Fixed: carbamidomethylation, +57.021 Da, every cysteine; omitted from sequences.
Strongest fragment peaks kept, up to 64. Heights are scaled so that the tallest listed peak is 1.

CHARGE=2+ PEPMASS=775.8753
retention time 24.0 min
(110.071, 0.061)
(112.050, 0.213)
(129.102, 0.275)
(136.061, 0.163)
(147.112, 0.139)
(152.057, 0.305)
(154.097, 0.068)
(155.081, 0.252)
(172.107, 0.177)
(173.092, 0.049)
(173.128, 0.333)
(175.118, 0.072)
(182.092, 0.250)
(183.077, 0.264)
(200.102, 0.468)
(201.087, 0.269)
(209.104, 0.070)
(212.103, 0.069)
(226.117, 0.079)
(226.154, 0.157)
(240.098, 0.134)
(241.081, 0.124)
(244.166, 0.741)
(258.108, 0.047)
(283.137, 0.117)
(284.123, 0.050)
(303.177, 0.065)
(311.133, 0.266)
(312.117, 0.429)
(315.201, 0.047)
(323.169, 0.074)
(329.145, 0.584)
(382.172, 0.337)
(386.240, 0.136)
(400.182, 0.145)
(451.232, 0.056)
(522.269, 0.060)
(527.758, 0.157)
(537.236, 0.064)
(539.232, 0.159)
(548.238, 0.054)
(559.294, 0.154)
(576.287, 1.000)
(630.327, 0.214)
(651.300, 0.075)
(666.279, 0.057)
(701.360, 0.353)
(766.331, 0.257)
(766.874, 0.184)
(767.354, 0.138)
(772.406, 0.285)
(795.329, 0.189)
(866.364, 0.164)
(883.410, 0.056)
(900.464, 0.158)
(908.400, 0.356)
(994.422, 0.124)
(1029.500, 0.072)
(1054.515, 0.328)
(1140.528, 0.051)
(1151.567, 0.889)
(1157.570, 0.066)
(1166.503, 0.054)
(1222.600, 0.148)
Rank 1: AGAEAAFTFSPPAADK
Confidence: 0.85
Modifications: none
Monoisotopic mass: 1549.7413 Da
Error: -3.4 ppm
Share of listed intensity explained: 39%
Cleavages seen: 4 of 15
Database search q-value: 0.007
Source protein: FKBP3 basic tilted helix bundle domain-containing protein (PANT1444_LOCUS16545, A0A7S0HTU9)
Position in protein: 89-104
Taxon: Phaeocystis antarctica
Measured neutral mass: 1549.736 Da
Peak identities: 129.102: y1-H2O, 147.112: y1, 172.107: a3, 182.092: b3-H2O, 200.102: b3, 240.098: int. GAE-H2O, 258.108: int. GAE, 311.133: b4-H2O, 329.145: b4, 382.172: b5-H2O, 400.182: b5, 576.287: y11++, 766.874: prec-H2O++, 1151.567: y11, 1222.600: y12
Apparently also in the isolation window: HAAQEEEAQTAQEQAAAQQQR (3+), giving 175.118: y1, 209.104: b2, 303.177: y2, 537.236: b5, 559.294: y4, 630.327: y5, 666.279: b6, 772.406: y7, 795.329: b7, 866.364: b8, 900.464: y8, 994.422: b9, 1029.500: y9, 1166.503: b11

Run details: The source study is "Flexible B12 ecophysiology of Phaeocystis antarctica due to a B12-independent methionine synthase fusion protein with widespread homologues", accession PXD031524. Sample source (organism): Phaeocystis antarctica. The peptides result from digestion with trypsin. Measured on Q Exactive.